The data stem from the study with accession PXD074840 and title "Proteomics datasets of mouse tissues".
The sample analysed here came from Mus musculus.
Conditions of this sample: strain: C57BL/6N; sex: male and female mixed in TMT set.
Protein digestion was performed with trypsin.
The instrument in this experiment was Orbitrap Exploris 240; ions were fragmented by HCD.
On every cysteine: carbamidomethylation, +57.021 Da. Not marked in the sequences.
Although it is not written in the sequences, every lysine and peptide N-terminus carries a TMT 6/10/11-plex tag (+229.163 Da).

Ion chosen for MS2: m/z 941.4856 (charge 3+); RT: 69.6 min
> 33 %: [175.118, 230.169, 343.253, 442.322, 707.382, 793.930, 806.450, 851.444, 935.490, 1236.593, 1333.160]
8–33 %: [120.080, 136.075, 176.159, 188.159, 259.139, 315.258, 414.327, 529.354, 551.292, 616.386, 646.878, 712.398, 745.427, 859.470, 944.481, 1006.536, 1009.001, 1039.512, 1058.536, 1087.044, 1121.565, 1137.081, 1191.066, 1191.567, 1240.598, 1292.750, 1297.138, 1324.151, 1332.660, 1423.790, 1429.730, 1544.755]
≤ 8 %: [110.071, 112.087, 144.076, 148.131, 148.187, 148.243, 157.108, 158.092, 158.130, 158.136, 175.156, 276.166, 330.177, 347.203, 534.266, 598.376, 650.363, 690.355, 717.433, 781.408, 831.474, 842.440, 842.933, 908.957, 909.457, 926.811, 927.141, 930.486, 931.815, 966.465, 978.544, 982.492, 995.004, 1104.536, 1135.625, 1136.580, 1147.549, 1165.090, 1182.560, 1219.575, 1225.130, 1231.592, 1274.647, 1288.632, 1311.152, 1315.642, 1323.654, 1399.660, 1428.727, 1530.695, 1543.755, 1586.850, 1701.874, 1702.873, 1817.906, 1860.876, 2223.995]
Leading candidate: LVSSENFDDYMKEVGVGFATR
Assignment confidence: secure
Modified residues: only the fixed ones; Theoretical neutral mass: 2821.4362 Da; Share of listed intensity explained: 77%; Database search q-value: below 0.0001; Source protein: Fatty acid-binding protein, adipocyte (Fabp4, P04117); Residues: 11-31; Protein's organism: Mus musculus; Precursor neutral mass: 2821.435 Da; Order not fixed by the main ion series: none
Ion assignments:
- 230.17: whole tag
- 793.93: y12++
- 343.25: b1
- 1236.59: b9
- 851.44: y13++
- 442.32: b2
- 175.12: y1
- 806.45: y8
- 707.38: y7
- 935.49: y9
- 315.26: a1
- 1191.57: y19++ iso1
- 120.08: immonium F
- 859.47: b6
- 551.29: y5
- 1121.57: b8
- 745.43: b5
- 529.35: b3
- 1009.00: b13++
- 1240.60: y20++
- 1191.07: y19++
- 136.08: immonium Y
- 646.88: y10++
- 616.39: b4
- 1292.75: y10
- 1039.51: y16++
- 1087.04: b15++
- 944.48: b12++
- 712.40: y11++
- 1137.08: b16++ iso1
- 414.33: a2
- 1058.54: b14++
- 259.14: y2-NH3
- 1006.54: b7
- 1423.79: y11
- 158.09: y1-NH3
- 1147.55: y18++
- 1165.09: b17++
- 717.43: a5
- 982.49: y15++
- 1104.54: b8-NH3
- 909.46: y14++ iso1
- 1136.58: b16++
- 347.20: y3
- 330.18: y3-NH3
- 1399.66: b10
- 1530.70: b11
- 650.36: y6
- 276.17: y2
- 534.27: y5-NH3
- 908.96: y14++
- 842.93: y13-NH3++
- 1219.58: b9-NH3
- 1586.85: y12
- 1702.87: y13 iso1
- 112.09: immonium R-NH3
- 598.38: b4-H2O
- 1182.56: y19-NH3++
- 1701.87: y13
- 781.41: int(YMKE)
- 978.54: a7
- 1231.59: y20-H2O++
- 157.11: y1-H2O
- 831.47: a6
- 690.36: y7-NH3
- 842.44: b6-NH3